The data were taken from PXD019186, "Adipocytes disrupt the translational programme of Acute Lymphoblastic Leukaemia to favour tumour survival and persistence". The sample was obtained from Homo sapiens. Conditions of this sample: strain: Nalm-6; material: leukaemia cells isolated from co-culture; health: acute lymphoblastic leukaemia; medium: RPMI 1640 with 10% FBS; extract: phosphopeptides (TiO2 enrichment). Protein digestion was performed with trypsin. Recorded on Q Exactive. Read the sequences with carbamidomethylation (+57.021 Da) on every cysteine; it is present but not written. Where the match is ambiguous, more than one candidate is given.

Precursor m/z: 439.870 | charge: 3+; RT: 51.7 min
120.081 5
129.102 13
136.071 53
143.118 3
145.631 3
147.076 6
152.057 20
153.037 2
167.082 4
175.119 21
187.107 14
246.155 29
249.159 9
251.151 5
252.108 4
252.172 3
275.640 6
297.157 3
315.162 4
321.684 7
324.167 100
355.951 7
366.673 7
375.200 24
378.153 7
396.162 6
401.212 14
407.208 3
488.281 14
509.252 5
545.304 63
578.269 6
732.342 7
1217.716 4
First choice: HNGSLS[+79.9663]PGLEAR, confident
Calculated mass: 1316.5874 Da; Matched intensity: 42%; Backbone bonds with an ion: 9 of 11; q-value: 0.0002; Protein match: 182 kDa tankyrase-1-binding protein (TNKS1BP1, Q9C0C2); Organism: Homo sapiens; Observed mass: 1316.588 Da
Assignments: y1 (175.119); y2 (246.155); y3 (375.200); y4 (488.281); y5 (545.304); y6^2+ (321.684); b2 (252.108); b4 (396.162); b5 (509.252); b4-H2O (378.153); b6-H3PO4 (578.269); b8-H3PO4 (732.342); b8-H3PO4^2+ (366.673); p-H3PO4^3+ (407.208)